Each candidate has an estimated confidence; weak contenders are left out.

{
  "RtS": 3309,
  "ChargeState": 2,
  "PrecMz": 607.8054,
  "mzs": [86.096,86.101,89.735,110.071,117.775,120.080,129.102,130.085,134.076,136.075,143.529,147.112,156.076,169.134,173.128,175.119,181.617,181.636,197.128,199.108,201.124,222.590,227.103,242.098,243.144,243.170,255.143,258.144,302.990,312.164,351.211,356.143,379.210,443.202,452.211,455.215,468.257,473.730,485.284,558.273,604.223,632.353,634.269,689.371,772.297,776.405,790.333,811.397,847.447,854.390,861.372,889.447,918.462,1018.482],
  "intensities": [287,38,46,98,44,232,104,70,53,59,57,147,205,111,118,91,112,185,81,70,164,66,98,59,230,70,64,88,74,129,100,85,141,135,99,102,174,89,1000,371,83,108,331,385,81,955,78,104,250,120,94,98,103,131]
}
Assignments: 156.08 y1; 255.14 y2; 312.16 y3; 889.45 y8; 1018.48 y9; 558.27 y10^2; 197.13 b2; 455.22 b4; 169.13 a2; 110.07 imm H; 136.08 imm Y
Assignment: VPEEVYSVGVH (high, 99%)
Mods: none
Molecular formula: C55H83N13O18
Calculated mass: 1213.5979 Da
Observed mass: 1213.596 Da

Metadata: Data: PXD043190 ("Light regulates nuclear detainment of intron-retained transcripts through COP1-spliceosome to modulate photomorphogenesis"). In terms of species, the sample is from Arabidopsis thaliana. The sample: genotype: DCS2 overexpression (YFP tag); treatment: immunoprecipitation bait DCS2 (YFP tag). Proteins were proteolysed with trypsin. MS/MS on Orbitrap Fusion, fragmentation by HCD.